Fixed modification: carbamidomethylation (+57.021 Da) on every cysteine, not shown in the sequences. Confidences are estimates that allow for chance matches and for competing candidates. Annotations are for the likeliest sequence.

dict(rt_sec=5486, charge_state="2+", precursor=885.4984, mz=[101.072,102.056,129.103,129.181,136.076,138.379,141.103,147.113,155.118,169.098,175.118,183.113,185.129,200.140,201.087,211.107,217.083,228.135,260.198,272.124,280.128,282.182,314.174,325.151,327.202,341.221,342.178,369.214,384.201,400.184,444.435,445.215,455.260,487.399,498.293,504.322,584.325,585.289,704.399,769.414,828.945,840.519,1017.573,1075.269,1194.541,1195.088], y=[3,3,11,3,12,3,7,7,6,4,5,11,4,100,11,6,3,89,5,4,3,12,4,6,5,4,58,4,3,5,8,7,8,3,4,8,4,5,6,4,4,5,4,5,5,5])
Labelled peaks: 147.113 (y1), 260.198 (y2), 504.322 (y4), 704.399 (y6), 1017.573 (y9), 228.135 (b2), 342.178 (b3), 455.260 (b4), 129.103 (y1-H2O), 211.107 (b2-NH3), 325.151 (b3-NH3), 200.140 (a2), 185.129 (int. IA), 201.087 (int. AE), 272.124 (int. AAE), 314.174 (int. AEI), 327.202 (int. NIV), 341.221 (int. INI), 400.184 (int. QAAE), 445.215 (int. IAEM), 101.072 (imm Q), 102.056 (imm E)
Potential peptides:
1. NINIVQAAEIAEMLIK (99%)
Molecular formula: C78H136N20O24S
Theoretical neutral mass: 1768.9757 Da
Precursor error: +3.7 ppm
Share of listed intensity explained: 74%
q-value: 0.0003
Protein: Ankyrin repeat protein (HMPREF9195_01751, A0AA87NRF4)
Location: 151-166
Observed mass: 1768.982 Da
Residues the ladder does not order: N1-I2, V5-A7, A8-I10, A11-E12, M13-L14

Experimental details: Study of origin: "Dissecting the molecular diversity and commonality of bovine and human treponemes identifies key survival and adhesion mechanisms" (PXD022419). Recorded for this sample: material: cell pellet. Digestion enzyme: trypsin. The instrument in this experiment was Q Exactive.